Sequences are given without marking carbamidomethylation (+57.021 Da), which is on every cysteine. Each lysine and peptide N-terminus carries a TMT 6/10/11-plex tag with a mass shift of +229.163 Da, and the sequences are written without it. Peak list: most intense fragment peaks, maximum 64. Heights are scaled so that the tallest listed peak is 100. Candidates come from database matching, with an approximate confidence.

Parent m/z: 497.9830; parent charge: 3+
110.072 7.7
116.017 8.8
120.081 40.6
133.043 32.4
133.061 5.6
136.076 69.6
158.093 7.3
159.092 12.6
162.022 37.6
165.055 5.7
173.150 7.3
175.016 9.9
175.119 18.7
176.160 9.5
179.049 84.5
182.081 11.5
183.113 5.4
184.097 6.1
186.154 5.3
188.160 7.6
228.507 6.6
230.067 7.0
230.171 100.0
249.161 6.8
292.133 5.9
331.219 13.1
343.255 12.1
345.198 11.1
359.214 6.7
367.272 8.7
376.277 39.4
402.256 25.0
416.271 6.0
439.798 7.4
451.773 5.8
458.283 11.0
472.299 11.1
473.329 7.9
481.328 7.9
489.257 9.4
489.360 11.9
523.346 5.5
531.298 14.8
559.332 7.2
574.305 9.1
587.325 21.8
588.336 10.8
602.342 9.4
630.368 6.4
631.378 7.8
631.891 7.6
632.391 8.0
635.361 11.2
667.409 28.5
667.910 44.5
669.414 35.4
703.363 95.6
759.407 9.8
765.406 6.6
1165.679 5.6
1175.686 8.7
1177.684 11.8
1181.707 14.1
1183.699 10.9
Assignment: DKAETLK, 0.75
Precursor neutral mass: 1490.927 Da
Explained peaks: 376.277 = y1 | 489.360 = y2 | 345.198 = b1 | 451.773 = b4 2+ | 230.171 = tag ion

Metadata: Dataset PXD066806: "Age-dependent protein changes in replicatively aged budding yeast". Taxon: Saccharomyces cerevisiae. Experimental condition: strain: BY4743 (diploid); material: isolated nuclei. The digest was prepared with trypsin. These spectra were measured on Q Exactive.